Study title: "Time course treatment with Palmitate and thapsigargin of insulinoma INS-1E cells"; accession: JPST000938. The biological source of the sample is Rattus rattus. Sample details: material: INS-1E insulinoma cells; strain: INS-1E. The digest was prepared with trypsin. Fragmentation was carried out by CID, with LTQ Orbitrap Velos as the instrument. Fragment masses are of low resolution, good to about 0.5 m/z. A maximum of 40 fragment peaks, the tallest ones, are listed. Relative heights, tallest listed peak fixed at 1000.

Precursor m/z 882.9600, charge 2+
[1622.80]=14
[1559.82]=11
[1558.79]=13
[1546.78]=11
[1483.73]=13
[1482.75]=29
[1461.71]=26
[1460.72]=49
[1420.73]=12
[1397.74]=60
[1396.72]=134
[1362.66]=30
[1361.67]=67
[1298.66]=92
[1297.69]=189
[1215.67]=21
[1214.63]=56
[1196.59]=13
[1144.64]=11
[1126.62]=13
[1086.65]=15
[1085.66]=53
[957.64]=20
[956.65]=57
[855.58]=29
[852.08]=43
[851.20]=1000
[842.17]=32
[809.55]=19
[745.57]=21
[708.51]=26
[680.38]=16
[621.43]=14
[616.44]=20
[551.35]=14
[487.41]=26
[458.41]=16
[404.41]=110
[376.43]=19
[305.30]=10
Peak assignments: a1 at 376.43, b1 at 404.41, y4 at 458.41, y5 at 621.43, y6 at 708.51, y7 at 855.58, y8 at 956.65, y8 13C at 957.64, y9 at 1085.66, y9 13C at 1086.65, b7-H2O at 1126.62, b7 at 1144.64, y10 at 1214.63, y10 13C at 1215.67, y11 at 1361.67, y11 13C at 1362.66
Putative peptide: (+304.21)-VM(+15.99)EETFSYLLGR
Estimated confidence: very strong
Chemical formula: C72[13C]7H125N18[15N]O24S
Precursor error: -0.9 ppm
Backbone bonds with an ion: 8 of 11